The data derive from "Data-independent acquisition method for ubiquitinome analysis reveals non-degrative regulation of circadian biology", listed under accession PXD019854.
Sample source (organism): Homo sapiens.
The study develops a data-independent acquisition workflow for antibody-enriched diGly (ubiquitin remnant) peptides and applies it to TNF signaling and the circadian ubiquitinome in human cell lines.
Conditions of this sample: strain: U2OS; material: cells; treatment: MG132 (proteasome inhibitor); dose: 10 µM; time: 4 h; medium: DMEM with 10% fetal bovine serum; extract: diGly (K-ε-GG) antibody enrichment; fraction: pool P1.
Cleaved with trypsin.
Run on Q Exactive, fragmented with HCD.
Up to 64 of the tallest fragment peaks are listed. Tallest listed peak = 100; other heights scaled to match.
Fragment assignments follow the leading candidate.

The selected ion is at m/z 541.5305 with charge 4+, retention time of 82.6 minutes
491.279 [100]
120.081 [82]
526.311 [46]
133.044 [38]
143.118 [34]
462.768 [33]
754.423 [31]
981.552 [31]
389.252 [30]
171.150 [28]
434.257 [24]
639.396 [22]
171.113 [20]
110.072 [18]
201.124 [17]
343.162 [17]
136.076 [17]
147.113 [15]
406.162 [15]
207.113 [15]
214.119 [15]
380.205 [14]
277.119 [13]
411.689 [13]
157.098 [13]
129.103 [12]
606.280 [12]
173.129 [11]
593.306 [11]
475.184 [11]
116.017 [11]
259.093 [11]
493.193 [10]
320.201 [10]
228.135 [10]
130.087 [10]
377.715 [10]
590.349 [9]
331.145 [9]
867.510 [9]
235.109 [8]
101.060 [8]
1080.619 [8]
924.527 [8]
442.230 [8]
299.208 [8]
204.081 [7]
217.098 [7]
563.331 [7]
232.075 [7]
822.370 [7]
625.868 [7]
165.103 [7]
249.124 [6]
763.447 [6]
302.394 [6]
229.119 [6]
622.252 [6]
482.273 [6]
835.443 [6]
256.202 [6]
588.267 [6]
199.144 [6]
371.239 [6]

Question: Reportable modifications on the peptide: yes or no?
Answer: Yes (carbamidomethylation on C7 and a diglycine remnant of ubiquitin on K17).

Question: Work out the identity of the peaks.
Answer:
491.279 y8 2+
120.081 imm(F)
526.311 y3
133.044 imm(C(cam))
143.118 int. AV-CO
462.768 y7 2+
754.423 y5
981.552 y8
389.252 y2
171.150 int. VV-CO
434.257 y6 2+
639.396 y4
171.113 int. AV
110.072 imm(H)
201.124 b2
343.162 int. GGLD
147.113 y1
406.162 int. FEE
207.113 int. SF-CO
214.119 int. VGG
380.205 int. HK(+114.04)
277.119 int. FE
157.098 int. VG
129.103 y1-H2O
606.280 b5
173.129 a2
259.093 int. EE
493.193 int. SFEE
320.201 y4 2+
228.135 int. GGL
130.087 y1-NH3
377.715 y5 2+
590.349 y10 2+
331.145 int. C(+57.02)AV
867.510 y6
235.109 int. SF
1080.619 y9
924.527 y7
204.081 int. C(+57.02)A-CO
217.098 int. SF-H2O
232.075 int. C(+57.02)A
625.868 y11 2+
249.124 int. FE-CO
229.119 int. LD
482.273 y8-H2O 2+
588.267 b5-H2O
199.144 int. VV
371.239 y2-H2O

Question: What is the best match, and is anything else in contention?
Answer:
  ISFEEFC(+57.02)AVVGGLDIHK(+114.04)K - 0.99